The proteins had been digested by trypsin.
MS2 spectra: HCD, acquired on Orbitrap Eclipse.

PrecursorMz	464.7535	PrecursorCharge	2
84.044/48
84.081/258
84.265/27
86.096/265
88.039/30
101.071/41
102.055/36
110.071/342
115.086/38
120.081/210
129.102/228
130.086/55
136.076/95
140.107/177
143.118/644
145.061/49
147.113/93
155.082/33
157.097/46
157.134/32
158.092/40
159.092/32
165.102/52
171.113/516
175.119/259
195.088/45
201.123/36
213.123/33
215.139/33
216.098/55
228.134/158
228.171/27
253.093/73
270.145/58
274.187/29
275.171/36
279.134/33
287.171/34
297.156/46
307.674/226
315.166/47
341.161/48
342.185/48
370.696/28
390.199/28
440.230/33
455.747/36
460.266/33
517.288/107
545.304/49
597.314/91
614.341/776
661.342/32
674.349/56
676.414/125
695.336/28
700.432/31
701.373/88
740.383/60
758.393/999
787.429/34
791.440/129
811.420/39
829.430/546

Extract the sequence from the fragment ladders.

The precursor is at m/z 464.7535, its charge is 2+, and its neutral mass is 927.492 Da.

y series, C-terminal end first, starting from the mass of water plus a proton (19.018):
y1 175.119: +156.101 = R
y2 274.187: +99.068 = V
y3 460.266: +186.079 = W
y4 517.288: +57.022 = G
y5 614.341: +97.053 = P
y6 701.373: +87.032 = S
y7 758.393: +57.020 = G
y8 829.430: +71.037 = A
The last y ion falls 99.07 short of MH+, which corresponds to V

b ladder as read from the N-terminus, with a proton (1.007) as the base:
b2 171.113: +170.106 = possibly A + V, or G + L/I
b3 228.134: +57.021 = G
b4 315.166: +87.032 = S

Answer: the peptide is VAGSPGWVR, with calculated mass 927.493 Da.

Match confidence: 0.99
Matched peaks:
- 175.119: y1
- 274.187: y2
- 460.266: y3
- 517.288: y4
- 614.341: y5
- 307.674: y5 2+
- 701.373: y6
- 758.393: y7
- 829.430: y8
- 171.113: b2
- 228.134: b3
- 315.166: b4
- 158.092: y1-NH3
- 597.314: y5-NH3
- 342.185: y6-H2O 2+
- 740.383: y7-H2O
- 370.696: y7-H2O 2+
- 811.420: y8-H2O
- 297.156: b4-H2O
- 143.118: a2
- 287.171: a4
- 455.747: precursor-H2O 2+
- 145.061: int GS
- 155.082: int PG
- 216.098: int AGS
- 341.161: int PGW
- 440.230: int PGWV
- 159.092: imm(W)